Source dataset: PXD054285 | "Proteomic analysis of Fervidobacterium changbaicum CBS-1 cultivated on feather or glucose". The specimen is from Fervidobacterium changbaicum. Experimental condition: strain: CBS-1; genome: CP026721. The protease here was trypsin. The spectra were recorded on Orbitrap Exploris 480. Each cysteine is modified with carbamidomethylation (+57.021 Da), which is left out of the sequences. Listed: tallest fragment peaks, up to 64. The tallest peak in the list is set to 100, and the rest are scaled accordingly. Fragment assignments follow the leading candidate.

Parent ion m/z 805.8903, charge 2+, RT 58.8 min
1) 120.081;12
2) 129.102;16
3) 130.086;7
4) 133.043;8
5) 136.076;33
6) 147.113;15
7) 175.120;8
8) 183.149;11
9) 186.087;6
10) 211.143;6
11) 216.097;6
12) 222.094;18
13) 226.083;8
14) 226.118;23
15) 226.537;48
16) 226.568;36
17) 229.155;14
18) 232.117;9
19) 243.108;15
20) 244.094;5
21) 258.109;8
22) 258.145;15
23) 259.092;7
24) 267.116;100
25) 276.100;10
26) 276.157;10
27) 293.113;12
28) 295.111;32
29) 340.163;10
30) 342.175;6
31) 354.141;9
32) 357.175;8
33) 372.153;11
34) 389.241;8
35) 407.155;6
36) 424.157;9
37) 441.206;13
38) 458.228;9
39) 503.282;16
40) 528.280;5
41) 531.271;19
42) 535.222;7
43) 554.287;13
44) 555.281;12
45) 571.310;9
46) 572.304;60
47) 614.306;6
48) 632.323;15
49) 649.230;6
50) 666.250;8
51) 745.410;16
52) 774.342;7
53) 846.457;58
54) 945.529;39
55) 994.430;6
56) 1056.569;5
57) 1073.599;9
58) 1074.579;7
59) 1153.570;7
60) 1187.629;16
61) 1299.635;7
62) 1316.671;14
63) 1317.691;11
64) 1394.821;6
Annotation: y1 = 147.113, y2 = 276.157, y3 = 389.241, y4 = 503.282, y5 = 632.323, y6 = 745.410, y7 = 846.457, y8 = 945.529, y9 = 1073.599, y10 = 1187.629, y11 = 1316.671, b2 = 295.111, b3 = 424.157, b5 = 666.250, y1-H2O = 129.102, y1-NH3 = 130.086, y2-H2O = 258.145, y5-H2O = 614.306, y9-NH3 = 1056.569, y9-H2O++ = 528.280, y11-NH3 = 1299.635, b5-NH3 = 649.230, a2 = 267.116, EN-CO internal = 216.097, EN-H2O internal = 226.083, NQ internal = 243.108, EN internal = 244.094, YE internal = 293.113, NQV internal = 342.175, ENQ-H2O internal = 354.141, LEN internal = 357.175, ENQ internal = 372.153, YEN internal = 407.155, TLEN internal = 458.228, imm(Y) = 136.076
Candidates, best first:
  MYENQVTLENIEK - 0.99
Mass error: +0.2 ppm | Matched intensity: 58% | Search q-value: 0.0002 | Source protein: Coenzyme A biosynthesis bifunctional protein CoaBC (coaBC, A0AAE5XBG9) | Location: 123-135 | Observed mass: 1609.766 Da